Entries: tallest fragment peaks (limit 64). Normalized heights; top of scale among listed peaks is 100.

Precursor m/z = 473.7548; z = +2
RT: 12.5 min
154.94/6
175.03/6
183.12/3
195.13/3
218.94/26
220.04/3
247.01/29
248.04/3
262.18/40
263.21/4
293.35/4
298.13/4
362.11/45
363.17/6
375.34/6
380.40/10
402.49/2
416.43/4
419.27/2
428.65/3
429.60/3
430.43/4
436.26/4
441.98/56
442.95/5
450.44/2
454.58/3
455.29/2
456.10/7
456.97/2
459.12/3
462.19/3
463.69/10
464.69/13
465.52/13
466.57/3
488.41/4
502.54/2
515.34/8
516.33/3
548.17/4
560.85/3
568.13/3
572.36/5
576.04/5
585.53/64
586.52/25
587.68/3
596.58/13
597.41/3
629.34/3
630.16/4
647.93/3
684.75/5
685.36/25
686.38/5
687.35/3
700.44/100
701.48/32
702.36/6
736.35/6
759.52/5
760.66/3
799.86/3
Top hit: M(ox)VDPLISR
Confidence: 99%
Modifications: oxidation on M1; Formula: C40H71N11O13S; Error: -0.3 ppm; Bond coverage: 6 of 7; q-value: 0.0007; Protein match: Iron-sulfur cluster biogenesis chaperone, mitochondrial (LEL_01046, A0A168KC58)
Fragment ions: 175.03 (y1); 218.94 (a2); 247.01 (b2); 262.18 (y2); 362.11 (b3); 363.17 (b3 isotope); 375.34 (y3); 459.12 (b4); 464.69 (p-H2O²⁺); 488.41 (y4); 572.36 (b5); 585.53 (y5); 586.52 (y5 isotope); 685.36 (b6); 686.38 (b6 isotope); 700.44 (y6); 701.48 (y6 isotope)

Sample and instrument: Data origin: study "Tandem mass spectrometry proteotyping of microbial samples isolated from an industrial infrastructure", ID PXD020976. Enzyme used for proteolysis: trypsin. Acquired on LTQ Orbitrap. Fragment masses are of low resolution, good to about 0.5 m/z.